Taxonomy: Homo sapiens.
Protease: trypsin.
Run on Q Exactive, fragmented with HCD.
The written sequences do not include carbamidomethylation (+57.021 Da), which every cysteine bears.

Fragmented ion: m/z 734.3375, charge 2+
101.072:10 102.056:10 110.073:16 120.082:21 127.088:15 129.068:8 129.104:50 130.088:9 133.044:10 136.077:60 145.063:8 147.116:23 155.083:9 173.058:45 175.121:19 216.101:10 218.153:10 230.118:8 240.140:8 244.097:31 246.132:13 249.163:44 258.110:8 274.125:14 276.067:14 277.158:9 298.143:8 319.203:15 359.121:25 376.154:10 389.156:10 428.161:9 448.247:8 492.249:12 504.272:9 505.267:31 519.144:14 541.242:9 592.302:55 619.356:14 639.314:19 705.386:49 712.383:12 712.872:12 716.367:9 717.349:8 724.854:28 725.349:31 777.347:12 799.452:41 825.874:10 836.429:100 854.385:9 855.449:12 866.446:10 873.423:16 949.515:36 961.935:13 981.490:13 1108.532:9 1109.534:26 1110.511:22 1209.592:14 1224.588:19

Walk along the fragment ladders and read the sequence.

Precursor m/z 734.3375 at 2+ works out to 1466.660 Da neutral mass.

y series (read from the C-terminus; start 19.018, water plus a proton):
y1 147.116: +128.098 = K
y2 218.153: +71.037 = A
y3 319.203: +101.050 = T
y4 448.247: +129.044 = E
y5 505.267: +57.020 = G
y6 592.302: +87.035 = S
y7 705.386: +113.084 = L/I
y8 836.429: +131.043 = M
y9 949.515: +113.086 = L/I
y10 1109.534: +160.019 = C(+57.02)
Last y ion to MH+: 358.13 = a gap (residues unknown)

b ladder, read from the N-terminal end, beginning with a proton (1.007):
b2 173.058: +172.051 = maybe D + G; order not shown
b3 244.097: +71.039 = A
b4 359.121: +115.024 = D

What the steps support is <gap 172.051>ADCLMLSGETAK; they leave the rest open. Any L could be I.

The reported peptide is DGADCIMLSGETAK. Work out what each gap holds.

172.051: DG, 172.048 by calculation
The whole peptide comes to 1466.638 Da, against 1466.660 measured.

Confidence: 0.99
Annotated peaks: y_1 at 147.116 | y_2 at 218.153 | y_3 at 319.203 | y_4 at 448.247 | y_5 at 505.267 | y_6 at 592.302 | y_7 at 705.386 | y_8 at 836.429 | y_9 at 949.515 | y_10 at 1109.534 | y_11 at 1224.588 | b_2 at 173.058 | b_3 at 244.097 | b_4 at 359.121 | y_1-H2O at 129.104 | y_1-NH3 at 130.088 | y_12-H2O^2 at 639.314 | a_2 at 145.063 | a_3 at 216.101 | int(DCI) at 389.156 | immonium E at 102.056 | immonium C(cam) at 133.044